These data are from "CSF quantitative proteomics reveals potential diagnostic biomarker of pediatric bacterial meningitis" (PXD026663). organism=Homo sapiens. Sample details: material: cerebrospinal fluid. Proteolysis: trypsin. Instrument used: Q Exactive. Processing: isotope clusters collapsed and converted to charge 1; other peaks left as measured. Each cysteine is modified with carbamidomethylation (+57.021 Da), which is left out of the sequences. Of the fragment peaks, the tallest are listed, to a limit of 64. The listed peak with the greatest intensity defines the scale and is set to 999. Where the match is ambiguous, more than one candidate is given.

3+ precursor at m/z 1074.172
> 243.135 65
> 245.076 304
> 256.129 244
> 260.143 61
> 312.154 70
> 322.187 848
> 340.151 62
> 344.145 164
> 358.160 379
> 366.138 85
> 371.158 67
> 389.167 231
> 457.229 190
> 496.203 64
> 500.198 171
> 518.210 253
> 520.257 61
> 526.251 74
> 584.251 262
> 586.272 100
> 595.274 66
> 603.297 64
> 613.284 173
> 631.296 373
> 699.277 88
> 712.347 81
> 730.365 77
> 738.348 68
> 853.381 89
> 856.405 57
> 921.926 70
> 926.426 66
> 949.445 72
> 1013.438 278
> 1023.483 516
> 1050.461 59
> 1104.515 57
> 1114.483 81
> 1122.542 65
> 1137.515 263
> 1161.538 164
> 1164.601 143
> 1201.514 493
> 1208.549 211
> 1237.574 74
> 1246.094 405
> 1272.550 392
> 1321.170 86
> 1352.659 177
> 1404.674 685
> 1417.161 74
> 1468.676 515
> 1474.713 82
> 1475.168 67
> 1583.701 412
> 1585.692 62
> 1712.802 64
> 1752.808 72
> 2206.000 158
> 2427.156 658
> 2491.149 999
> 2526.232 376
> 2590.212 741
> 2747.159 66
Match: SSVDELVGIDYSLMKDPVASTSNLDM[Oxidation]DFR (99%)
Matched intensity: 82%
Protein's organism: Homo sapiens
Order not shown by the fragments: S1-D4, G8-D10, Y11-L13, P17-V18, S22-L24, M26-D27, F28-R29
Peak labels:
> 243.135 65 internal EL
> 245.076 304 internal DE
> 256.129 244 b3-18
> 260.143 61 internal MK
> 312.154 70 internal DPV
> 322.187 848 y2
> 340.151 62 internal DEL-18
> 344.145 164 internal VDE
> 358.160 379 internal DEL
> 366.138 85 ?
> 371.158 67 b4-18
> 389.167 231 b4
> 457.229 190 internal VDEL
> 496.203 64 ?
> 500.198 171 b5-18
> 518.210 253 b5
> 520.257 61 ?
> 526.251 74 ?
> 584.251 262 y4
> 586.272 100 ?
> 595.274 66 ?
> 603.297 64 a6
> 613.284 173 b6-18
> 631.296 373 b6
> 699.277 88 y5
> 712.347 81 b7-18
> 730.365 77 b7
> 738.348 68 ?
> 853.381 89 ?
> 856.405 57 y15^2
> 921.926 70 y16^2
> 926.426 66 ?
> 949.445 72 ?
> 1013.438 278 y8
> 1023.483 516 ?
> 1050.461 59 ?
> 1104.515 57 ?
> 1114.483 81 y9
> 1122.542 65 ?
> 1137.515 263 y10-64
> 1161.538 164 ?
> 1164.601 143 ?
> 1201.514 493 y10
> 1208.549 211 y21-18^2
> 1237.574 74 y22-17^2
> 1246.094 405 y22^2
> 1272.550 392 y11
> 1321.170 86 ?
> 1352.659 177 ?
> 1404.674 685 y13-64
> 1417.161 74 ?
> 1468.676 515 y13
> 1474.713 82 ?
> 1475.168 67 ?
> 1583.701 412 y14
> 1585.692 62 ?
> 1712.802 64 ?
> 1752.808 72 ?
> 2206.000 158 y19
> 2427.156 658 y22-64
> 2491.149 999 y22
> 2526.232 376 y23-64
> 2590.212 741 y23
> 2747.159 66 ?